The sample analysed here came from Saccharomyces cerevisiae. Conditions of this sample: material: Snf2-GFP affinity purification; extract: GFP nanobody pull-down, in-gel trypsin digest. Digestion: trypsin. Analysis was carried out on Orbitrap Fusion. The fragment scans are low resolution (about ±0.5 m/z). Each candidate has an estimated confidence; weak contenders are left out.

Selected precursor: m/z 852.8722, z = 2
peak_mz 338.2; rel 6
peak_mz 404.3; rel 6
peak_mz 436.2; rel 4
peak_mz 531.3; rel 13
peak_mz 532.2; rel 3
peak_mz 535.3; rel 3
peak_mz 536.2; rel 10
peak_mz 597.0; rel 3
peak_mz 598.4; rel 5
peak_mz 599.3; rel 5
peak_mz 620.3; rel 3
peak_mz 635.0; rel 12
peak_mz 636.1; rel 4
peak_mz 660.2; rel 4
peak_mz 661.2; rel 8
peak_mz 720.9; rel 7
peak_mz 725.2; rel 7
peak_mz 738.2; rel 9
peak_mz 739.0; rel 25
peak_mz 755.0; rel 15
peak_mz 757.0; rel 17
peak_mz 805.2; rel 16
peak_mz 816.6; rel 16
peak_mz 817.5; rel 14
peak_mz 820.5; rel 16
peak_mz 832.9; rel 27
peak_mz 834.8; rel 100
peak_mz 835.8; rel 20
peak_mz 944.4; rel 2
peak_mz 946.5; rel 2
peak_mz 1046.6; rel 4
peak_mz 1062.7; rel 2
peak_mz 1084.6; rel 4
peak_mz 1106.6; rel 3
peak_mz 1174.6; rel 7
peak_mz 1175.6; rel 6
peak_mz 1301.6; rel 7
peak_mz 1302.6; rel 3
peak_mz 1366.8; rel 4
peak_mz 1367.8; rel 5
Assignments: y5 531.3; y6 660.2; y9 946.5; y12 1301.6; b4 404.3; b9 944.4; b11 1174.6; y5 isotope 532.2; b11 isotope 1175.6; y12 isotope 1302.6
Shortlist: {"FNAAPEENATEGPS(fo)DK": "35%"}